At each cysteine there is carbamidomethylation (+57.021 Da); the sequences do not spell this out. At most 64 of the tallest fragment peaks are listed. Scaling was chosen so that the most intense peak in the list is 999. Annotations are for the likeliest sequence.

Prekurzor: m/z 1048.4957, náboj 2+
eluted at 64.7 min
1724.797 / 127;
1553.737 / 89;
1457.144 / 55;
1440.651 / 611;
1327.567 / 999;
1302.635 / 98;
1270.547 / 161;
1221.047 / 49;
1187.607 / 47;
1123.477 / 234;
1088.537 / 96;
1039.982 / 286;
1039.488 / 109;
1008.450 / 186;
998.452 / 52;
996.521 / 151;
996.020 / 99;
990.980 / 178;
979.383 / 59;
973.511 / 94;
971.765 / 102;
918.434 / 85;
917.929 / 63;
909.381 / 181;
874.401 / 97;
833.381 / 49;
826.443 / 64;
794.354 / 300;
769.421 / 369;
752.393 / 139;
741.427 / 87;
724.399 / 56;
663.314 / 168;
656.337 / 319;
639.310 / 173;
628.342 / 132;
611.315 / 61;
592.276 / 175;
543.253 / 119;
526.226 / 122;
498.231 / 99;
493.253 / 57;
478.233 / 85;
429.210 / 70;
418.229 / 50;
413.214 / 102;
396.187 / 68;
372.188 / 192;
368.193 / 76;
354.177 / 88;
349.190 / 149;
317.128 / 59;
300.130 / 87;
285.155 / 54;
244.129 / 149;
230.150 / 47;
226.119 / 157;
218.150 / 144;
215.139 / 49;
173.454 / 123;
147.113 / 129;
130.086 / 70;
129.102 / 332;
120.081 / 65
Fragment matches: 147.113 y1 +K | 218.150 y2 +A | 349.190 y3 +M | 478.233 y4 +E | 592.276 y5 +N | 663.314 y6 +A | 794.354 y7 +M | 909.381 y8 +D | 1008.450 y9 +V | 1123.477 y10 +D | 1270.547 y11 +F | 1327.567 y12 +G | 1440.651 y13 +I | 1553.737 y14 +I | 1724.797 y16 +GN | 990.980 y18(2+) +KQ | 244.129 b2 +DK | 372.188 b3 +Q | 429.210 b4 +G | 543.253 b5 +N | 656.337 b6 +I | 769.421 b7 +I | 826.443 b8 +G | 973.511 b9 +F | 1088.537 b10 +D | 1187.607 b11 +V | 1302.635 b12 +D | 874.401 b16(2+) | 129.102 y1-H2O | 130.086 y1-NH3 | 917.929 y17-H2O(2+) | 226.119 b2-H2O | 354.177 b3-H2O | 526.226 b5-NH3 | 639.310 b6-NH3 | 752.393 b7-NH3 | 628.342 a6 | 741.427 a7 | 1039.488 precursor-H2O(2+) | 1039.982 precursor-NH3(2+) | 285.155 internal GNI | 300.130 internal QGN | 317.128 internal MAN | 413.214 internal QGNI | 120.081 imm(F) | 918.434 y17-H2O(2+) 13C
Rank 1: DKQGNIIGFDVDMANEMAK (confident, 99%)
Bond coverage: 18 of 18
Residues the ladder does not order: none

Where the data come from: Species in the dataset: Sulfurospirillum multivorans and Sulfurospirillum cavolei NBRC 109482. Recorded for this sample: material: cells; extract: crude extract, short SDS gel cleanup. Peptides were produced with trypsin as the protease. Which instrument and fragmentation? Orbitrap Fusion and HCD.